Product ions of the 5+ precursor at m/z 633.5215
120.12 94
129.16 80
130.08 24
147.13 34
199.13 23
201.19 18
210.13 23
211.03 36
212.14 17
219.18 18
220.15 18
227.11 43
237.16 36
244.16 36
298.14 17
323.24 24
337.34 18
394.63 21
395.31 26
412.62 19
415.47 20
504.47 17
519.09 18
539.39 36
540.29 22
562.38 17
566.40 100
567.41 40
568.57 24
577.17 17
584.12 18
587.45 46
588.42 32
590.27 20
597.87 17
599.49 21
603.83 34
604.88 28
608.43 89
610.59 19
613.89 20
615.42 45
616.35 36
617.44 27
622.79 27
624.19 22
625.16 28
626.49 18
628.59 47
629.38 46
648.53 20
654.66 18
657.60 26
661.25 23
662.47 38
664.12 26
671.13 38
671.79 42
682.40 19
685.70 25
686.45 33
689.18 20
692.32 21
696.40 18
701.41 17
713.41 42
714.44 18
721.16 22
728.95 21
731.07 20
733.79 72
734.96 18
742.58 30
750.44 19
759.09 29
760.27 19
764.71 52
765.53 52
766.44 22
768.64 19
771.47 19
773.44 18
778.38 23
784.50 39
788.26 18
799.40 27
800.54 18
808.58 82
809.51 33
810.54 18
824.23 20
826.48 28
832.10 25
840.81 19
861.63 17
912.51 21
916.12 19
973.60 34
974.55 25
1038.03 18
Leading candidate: SCDKTHTCPPCPAPELLGGPSVFLFPPKPK
Probability correct: 99%
Mods: none; Chemical formula: C144H223N35O39S3; Theoretical neutral mass: 3162.5705 Da; Mass error: +0.2 ppm; Explained intensity: 24%; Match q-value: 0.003; Precursor neutral mass: 3162.571 Da; Stretches of unproven order: S1-C11, P12-A13, P14-E15, L17-V22, P26-K28
Marked peaks: immonium F 120.12, y(1) 147.13, y(2) 244.16, y(5) 566.40, y(5) isotope 567.41, b(11)^2 587.45, y(17)^3 608.43, y(6)-17 696.40, y(6) 713.41, y(6) isotope 714.44, y(14)^2 742.58, b(15)^2 784.50, y(7) 826.48, b(16)^2 840.81, y(17)^2 912.51, y(8) 973.60, y(8) isotope 974.55

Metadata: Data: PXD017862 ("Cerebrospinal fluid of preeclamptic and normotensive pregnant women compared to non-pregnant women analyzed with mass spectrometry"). The analysed material came from Homo sapiens. Conditions of this sample: material: cerebrospinal fluid; clinical group: non-pregnant. Digestion: trypsin. Run on Orbitrap Fusion Lumos, fragmented with HCD. Fragments were measured at unit resolution, so match them within 0.5 m/z.